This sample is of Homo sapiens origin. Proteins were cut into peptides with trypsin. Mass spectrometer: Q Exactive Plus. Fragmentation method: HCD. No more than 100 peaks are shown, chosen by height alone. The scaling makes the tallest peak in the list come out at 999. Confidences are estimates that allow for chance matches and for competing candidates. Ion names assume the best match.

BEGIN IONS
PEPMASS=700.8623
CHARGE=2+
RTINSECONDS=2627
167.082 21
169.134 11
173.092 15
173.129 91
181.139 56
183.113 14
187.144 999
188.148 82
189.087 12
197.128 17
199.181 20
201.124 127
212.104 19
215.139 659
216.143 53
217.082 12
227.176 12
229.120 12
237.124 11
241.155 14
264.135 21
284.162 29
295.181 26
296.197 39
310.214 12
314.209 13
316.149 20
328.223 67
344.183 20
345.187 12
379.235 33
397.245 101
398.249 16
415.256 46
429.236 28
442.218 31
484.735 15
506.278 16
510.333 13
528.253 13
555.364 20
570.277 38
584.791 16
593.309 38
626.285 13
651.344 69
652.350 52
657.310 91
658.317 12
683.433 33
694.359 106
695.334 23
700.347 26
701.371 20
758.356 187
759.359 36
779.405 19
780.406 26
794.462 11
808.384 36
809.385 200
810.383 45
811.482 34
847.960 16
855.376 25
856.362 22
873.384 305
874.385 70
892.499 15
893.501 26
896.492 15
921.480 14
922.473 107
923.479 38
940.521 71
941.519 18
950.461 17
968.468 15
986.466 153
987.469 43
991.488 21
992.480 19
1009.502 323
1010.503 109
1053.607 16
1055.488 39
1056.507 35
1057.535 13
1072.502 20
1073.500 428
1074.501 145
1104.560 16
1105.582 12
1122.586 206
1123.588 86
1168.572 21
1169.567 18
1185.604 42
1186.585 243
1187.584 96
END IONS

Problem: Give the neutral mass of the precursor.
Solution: The expression (m/z − 1.00728) × 2 evaluates to 1399.710 Da.

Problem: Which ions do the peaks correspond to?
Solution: y1 +R[Label:13C(6)] 181.139, y2 +N 295.181, y3 +M[Oxidation] 442.218, y4 +Q 570.277, y5 +S 657.310, y6 +T 758.356, y7 +D 873.384, y8 +L 986.466, y9 +S 1073.500, y10 +I 1186.585, b2 +TI 215.139, b3 +I 328.223, b4 +S 415.256, y4-CH4SO 506.278, y5-CH4SO 593.309, y6-CH4SO 694.359, y7-CH4SO 809.385, y7-H2O 855.376, y7-NH3 856.362, y8-CH4SO 922.473, y8-H2O++ 484.735, y9-CH4SO 1009.502, y9-H2O 1055.488, y9-H2O++ 528.253, y10-CH4SO 1122.586, y10-H2O 1168.572, y10-H2O++ 584.791, b2-H2O 197.128, b3-H2O 310.214, b4-H2O 397.245, b5-H2O 510.333, a2 187.144, int(IS-CO) 173.129, int(IS-H2O) 183.113, int(TS) 189.087, int(II-CO) 199.181, int(IS) 201.124, int(DT) 217.082, int(II) 227.176, int(LD) 229.120, int(IIS-H2O) 296.197, int(IIS) 314.209, int(SLD) 316.149, int(ISLD) 429.236, a2 M+1 188.148, b2 M+1 216.143, b4-H2O M+1 398.249, y5 M+1 658.317, y6 M+1 759.359, y7-CH4SO M+1 810.383, y7 M+1 874.385, y8-CH4SO M+1 923.479, y8 M+1 987.469, y9-CH4SO M+1 1010.503, y9 M+1 1074.501, y10-CH4SO M+1 1123.588, y10-H2O M+1 1169.567, y10 M+1 1187.584

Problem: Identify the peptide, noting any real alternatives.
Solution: TIISLDTSQM[Oxidation]NR[Label:13C(6)]
Estimated confidence: 99%